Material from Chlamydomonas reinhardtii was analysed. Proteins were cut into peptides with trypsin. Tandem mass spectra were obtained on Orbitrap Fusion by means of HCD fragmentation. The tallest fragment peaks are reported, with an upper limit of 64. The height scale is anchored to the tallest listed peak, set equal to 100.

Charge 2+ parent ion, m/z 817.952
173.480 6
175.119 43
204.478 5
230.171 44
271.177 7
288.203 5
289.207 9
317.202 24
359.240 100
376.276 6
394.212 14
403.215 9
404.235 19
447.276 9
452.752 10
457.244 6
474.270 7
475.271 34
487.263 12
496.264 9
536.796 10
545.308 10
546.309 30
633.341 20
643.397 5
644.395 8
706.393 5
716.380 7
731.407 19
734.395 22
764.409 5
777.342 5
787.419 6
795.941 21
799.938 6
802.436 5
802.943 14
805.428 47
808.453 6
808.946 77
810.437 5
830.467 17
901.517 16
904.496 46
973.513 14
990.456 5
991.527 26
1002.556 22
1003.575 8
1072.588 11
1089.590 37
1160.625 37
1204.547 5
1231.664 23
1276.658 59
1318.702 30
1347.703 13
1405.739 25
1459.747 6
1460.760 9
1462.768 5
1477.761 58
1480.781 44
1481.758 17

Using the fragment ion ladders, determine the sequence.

Precursor neutral mass is 1633.889 Da (m/z 817.952, charge state 2+).

Reading from the C-terminal end, the y series starts at water plus a proton (19.018):
y1 175.119: +156.101 = R
y2 288.203: +113.084 = L/I
y3 359.240: +71.037 = A
y4 474.270: +115.030 = D
y5 545.308: +71.038 = A
y? 731.407: +186.099 = a mass that would fit W, or S + V
y? 830.467: +99.060 = V
y? 901.517: +71.050 = A
y? 1002.556: +101.039 = T
y? 1089.590: +87.034 = S
y? 1160.625: +71.035 = A
y? 1231.664: +71.039 = A
y? 1318.702: +87.038 = S
Last y ion to MH+: 316.19 = S with the terminal +229.16

The b series is read from the N-terminus and starts from a proton (1.007):
b1 317.202: +316.195 = S with the terminal +229.16
b2 404.235: +87.033 = S
b3 475.271: +71.036 = A
b4 546.309: +71.038 = A
b5 633.341: +87.032 = S
b6 734.395: +101.054 = T
b7 805.428: +71.033 = A
b8 904.496: +99.068 = V
b9 991.527: +87.031 = S
b? 1276.658: +285.131 = a mass that would fit E + R, or V + W
b? 1347.703: +71.045 = A
Step from the final b ion to the whole peptide (MH+ - H2O): 269.18 = a mass that would fit L/I + R

Given the precursor mass, the b ion at 991.527 and the y ion at 545.308 break bonds that are 99.07 apart: V

[TMT6plex]-SSAASTAVSVADAIR matches; calculated mass 1633.884 Da. The steps do not tell L from I, so the letters chosen there are not shown by the ladders.

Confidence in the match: almost certain, 99%
Peak labels: y1 = 175.119, tag ion = 230.171, y2-NH3 = 271.177, y2 = 288.203, a1 = 289.207, b1 = 317.202, y3 = 359.240, b2 = 404.235, a3 = 447.276, y4-NH3 = 457.244, y4 = 474.270, b3 = 475.271, y5 = 545.308, b4 = 546.309, b5 = 633.341, a6 = 706.393, b6-H2O = 716.380, y7 = 731.407, b6 = 734.395, b7-H2O = 787.419, b7 = 805.428, parent-H2O^2 = 808.946, y8 = 830.467, y9 = 901.517, b8 = 904.496, b9-H2O = 973.513, b9 = 991.527, y10 = 1002.556, b10-H2O = 1072.588, y11 = 1089.590, y12 = 1160.625, y13 = 1231.664, b12 = 1276.658, y14 = 1318.702, b13 = 1347.703, b14 = 1460.760